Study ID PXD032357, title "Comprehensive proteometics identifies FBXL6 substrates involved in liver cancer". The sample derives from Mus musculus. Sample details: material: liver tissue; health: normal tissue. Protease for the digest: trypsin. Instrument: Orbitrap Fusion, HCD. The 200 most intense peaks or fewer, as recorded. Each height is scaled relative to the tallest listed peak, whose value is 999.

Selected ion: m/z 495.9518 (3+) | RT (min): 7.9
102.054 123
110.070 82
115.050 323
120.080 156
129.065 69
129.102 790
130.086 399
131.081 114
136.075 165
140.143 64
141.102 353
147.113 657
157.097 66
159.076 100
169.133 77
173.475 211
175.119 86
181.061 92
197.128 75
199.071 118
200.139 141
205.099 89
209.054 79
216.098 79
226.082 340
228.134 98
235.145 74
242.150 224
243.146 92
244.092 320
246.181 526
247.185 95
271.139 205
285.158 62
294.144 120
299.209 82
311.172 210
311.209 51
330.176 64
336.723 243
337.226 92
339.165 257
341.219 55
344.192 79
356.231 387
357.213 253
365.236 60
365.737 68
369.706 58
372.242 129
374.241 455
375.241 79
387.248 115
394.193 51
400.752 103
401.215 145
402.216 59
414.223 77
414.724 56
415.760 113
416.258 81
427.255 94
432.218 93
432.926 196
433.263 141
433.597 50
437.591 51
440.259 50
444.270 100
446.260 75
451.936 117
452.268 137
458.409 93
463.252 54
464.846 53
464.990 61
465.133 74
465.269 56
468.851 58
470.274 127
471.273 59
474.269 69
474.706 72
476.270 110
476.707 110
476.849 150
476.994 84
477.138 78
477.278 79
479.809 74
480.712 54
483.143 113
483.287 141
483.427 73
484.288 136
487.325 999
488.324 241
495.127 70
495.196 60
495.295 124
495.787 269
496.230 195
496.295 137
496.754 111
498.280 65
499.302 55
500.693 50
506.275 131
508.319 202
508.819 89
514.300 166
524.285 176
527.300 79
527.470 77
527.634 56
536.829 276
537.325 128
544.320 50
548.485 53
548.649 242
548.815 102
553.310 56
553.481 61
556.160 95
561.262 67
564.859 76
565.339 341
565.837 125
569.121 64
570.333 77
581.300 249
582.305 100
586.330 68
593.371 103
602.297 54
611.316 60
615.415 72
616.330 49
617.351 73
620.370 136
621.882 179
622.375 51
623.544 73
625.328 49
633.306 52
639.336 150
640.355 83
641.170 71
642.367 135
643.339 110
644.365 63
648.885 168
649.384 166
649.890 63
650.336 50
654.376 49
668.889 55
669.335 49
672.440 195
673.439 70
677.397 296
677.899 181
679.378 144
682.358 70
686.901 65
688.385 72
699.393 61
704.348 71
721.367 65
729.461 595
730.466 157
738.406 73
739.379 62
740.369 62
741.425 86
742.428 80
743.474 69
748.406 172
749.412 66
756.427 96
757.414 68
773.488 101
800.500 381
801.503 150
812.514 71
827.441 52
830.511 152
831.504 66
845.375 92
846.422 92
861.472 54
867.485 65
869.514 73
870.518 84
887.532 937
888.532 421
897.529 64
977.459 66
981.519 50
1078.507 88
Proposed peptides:
1. ENLK[+114.0429]SAK[+114.0429]IQVK (confidence 90%)
Theoretical neutral mass: 1484.8311 Da
Precursor error: +1.7 ppm
Matched intensity: 40%
Bond coverage: 9 of 10
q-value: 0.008
Peak labels:
147.113	y1
246.181	y2
374.241	y3
487.325	y4
729.461	y5
365.236	y5(2+)
800.500	y6
400.752	y6(2+)
887.532	y7
444.270	y7(2+)
565.339	y8(2+)
621.882	y9(2+)
244.092	b2
129.102	y1-H2O
130.086	y1-NH3
356.231	y3-H2O
357.213	y3-NH3
869.514	y7-H2O
226.082	b2-H2O
339.165	b3-H2O
581.300	b4-H2O
739.379	b6-H2O
981.519	b7-H2O
102.054	a1
216.098	a2
341.219	int(IQV)
401.215	int(K[+114.0429]SA)
470.274	int(NLK[+114.0429])
484.288	int(K[+114.0429]IQ)
514.300	int(LK[+114.0429]SA)
247.185	y2 isotope
375.241	y3 isotope
402.216	int(K[+114.0429]SA) isotope
471.273	int(NLK[+114.0429]) isotope
488.324	y4 isotope
565.837	y8(2+) isotope
582.305	b4-H2O isotope
730.466	y5 isotope
801.503	y6 isotope
888.532	y7 isotope